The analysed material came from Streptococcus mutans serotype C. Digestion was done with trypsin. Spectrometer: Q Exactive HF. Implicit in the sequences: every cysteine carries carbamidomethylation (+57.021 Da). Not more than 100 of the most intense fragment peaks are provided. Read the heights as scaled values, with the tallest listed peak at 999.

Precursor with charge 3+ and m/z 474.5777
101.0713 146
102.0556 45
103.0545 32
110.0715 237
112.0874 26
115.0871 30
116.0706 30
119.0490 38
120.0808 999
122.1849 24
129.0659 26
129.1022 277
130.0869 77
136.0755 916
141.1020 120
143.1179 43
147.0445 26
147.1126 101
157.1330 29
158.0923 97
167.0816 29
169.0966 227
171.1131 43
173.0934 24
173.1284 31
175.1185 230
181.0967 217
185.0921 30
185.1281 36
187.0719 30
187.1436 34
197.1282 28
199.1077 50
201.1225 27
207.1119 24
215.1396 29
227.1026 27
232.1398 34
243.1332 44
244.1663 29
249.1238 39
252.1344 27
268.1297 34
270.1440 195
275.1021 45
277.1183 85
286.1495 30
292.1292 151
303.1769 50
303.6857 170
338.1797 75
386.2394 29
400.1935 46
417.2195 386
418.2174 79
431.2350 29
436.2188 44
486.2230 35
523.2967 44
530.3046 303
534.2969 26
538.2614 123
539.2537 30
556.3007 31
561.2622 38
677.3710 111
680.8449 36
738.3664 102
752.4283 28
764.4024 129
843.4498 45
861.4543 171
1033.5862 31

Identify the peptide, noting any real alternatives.
YQPATPSFLNAGR (confident)

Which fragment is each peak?
101.0713: Q immonium, 112.0874: R-NH3 immonium, 120.0808: F immonium, 129.0659: int(AG), 136.0755: Y immonium, 141.1020: int(PA-CO), 158.0923: y1-NH3+, 167.0816: int(PS-H2O), 169.0966: int(PA), 171.1131: int(TP-CO), 173.0934: int(AT), 175.1185: y1+, 181.0967: int(TP-H2O), 185.0921: int(PS), 199.1077: int(TP), 232.1398: y2+, 252.1344: int(PAT-H2O), 270.1440: int(PAT), 275.1021: b2-NH3+, 286.1495: y3-NH3+, 292.1292: b2+, 303.1769: y3+, 400.1935: y4-NH3+, 417.2195: y4+, 431.2350: y8++, 530.3046: y5+, 561.2622: b5+, 677.3710: y6+, 764.4024: y7+, 843.4498: y8-H2O+, 861.4543: y8+

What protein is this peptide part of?
Ribonucleoside-diphosphate reductase (nrdE, A0AAX1K5T3), residues 151 to 163.

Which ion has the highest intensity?
The m/z 120.0808 peak is F immonium, meaning the immonium ion of phenylalanine.

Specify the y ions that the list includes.
y1, y2, y3, y4, y5, y6, y7 and y8.